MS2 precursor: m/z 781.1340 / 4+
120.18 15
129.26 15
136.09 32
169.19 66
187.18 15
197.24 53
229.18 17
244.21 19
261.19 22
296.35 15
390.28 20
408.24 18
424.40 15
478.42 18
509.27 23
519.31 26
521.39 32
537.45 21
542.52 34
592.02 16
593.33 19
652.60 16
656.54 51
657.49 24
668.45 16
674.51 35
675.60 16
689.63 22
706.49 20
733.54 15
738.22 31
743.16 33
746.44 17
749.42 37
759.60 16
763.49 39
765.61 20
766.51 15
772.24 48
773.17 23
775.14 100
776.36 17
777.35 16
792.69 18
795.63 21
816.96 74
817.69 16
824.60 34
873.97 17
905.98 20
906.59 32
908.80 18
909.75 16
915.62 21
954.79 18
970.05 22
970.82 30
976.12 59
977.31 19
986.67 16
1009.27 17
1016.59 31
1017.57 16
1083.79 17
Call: PVVQIHPPSGAVEYVGNM[+15.9949]TLTC[+57.0215]HVEGGTR (99%)
Mods: oxidation on M18 and carbamidomethylation on C22
Elemental formula: C134H213N39O43S2
Precursor mass error: -1.7 ppm
Bond coverage: 16 of 28
Neutral mass: 3120.507 Da
Order taken from the database: P1-V2, P7-S9, G10-A11, G16-N17, M18-L20, C22-V24, G26-R29
Peak assignments:
136.09,Y immonium
169.19,a(2)
197.24,b(2)
296.35,b(3)
390.28,y(4)
424.40,b(4)
478.42,b(9)++
519.31,y(5)
537.45,b(5)
542.52,b(11)++
592.02,b(12)++
656.54,b(13)++ or b(6)-H2O
674.51,b(6)
675.60,b(6) iso1
689.63,y(12)++
738.22,b(14)++
775.14,y(14)++
816.96,y(23)+++
824.60,y(15)++
905.98,y(16)++
915.62,y(8)
970.82,y(17)++
976.12,y(27)+++
1016.59,y(9)
1017.57,y(9) iso1
1083.79,b(11)

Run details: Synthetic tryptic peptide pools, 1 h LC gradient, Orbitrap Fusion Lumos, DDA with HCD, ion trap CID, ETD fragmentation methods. Conditions of this sample: run type: standard; material: synthetic tryptic peptide pool. Dissociation method: HCD. Fragment tolerance: 0.5 m/z. No biological sample was used; the peptides were synthesised.